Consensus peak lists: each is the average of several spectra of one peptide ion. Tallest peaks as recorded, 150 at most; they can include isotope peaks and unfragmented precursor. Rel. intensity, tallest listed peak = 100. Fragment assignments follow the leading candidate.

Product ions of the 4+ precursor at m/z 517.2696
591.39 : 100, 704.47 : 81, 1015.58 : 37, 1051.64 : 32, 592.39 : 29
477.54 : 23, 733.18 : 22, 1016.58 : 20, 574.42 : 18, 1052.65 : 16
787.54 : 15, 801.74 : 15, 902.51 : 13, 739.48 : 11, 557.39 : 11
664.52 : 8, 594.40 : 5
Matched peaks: 591.39 y5; 704.47 y6 +I; 1051.64 y9 +PHL; 664.52 y11++ +YI; 733.18 y12++ +H; 801.74 y13++ +H; 739.48 b6; 902.51 b7 +Y; 1015.58 b8 +I; 592.39 y5 isotope; 1016.58 b8 isotope; 1052.65 y9 isotope
Peptide call: DLVHHHYIPHLIDEATR (firm, 99%)
PTMs: none
Formula: C93H140N28O26
Share of listed intensity explained: 84%
Backbone bonds with an ion: 7 of 16

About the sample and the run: The sample comes from Zea mays. Fragmentation = HCD. Low-resolution MS/MS; allow 0.5 m/z on fragment masses.